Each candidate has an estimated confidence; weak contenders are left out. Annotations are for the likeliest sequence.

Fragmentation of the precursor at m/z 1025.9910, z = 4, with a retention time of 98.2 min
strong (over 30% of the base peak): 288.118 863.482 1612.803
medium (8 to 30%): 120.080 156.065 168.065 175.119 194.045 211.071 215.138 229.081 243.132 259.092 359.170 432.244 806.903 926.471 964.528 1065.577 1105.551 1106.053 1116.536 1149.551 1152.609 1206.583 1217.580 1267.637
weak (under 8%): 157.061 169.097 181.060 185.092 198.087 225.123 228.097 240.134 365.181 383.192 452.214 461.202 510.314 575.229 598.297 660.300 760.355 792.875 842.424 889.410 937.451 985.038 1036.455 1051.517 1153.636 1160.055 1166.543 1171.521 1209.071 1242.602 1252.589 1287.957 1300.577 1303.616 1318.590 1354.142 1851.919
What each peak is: none made
Shortlist: no confident match
Precursor neutral mass: 4099.935 Da

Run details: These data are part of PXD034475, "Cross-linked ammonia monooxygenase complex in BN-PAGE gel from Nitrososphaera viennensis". Sample from Nitrososphaera viennensis EN76. Conditions of this sample: strain: EN76; material: membrane protein complex (ammonia monooxygenase band); treatment: DSSO cross-linking; medium: freshwater medium with ammonium chloride and pyruvate, continuous culture; extract: DDM membrane extract, BN-PAGE band 7. Enzyme used for proteolysis: trypsin. Instrument: Q Exactive HF; fragmentation: HCD.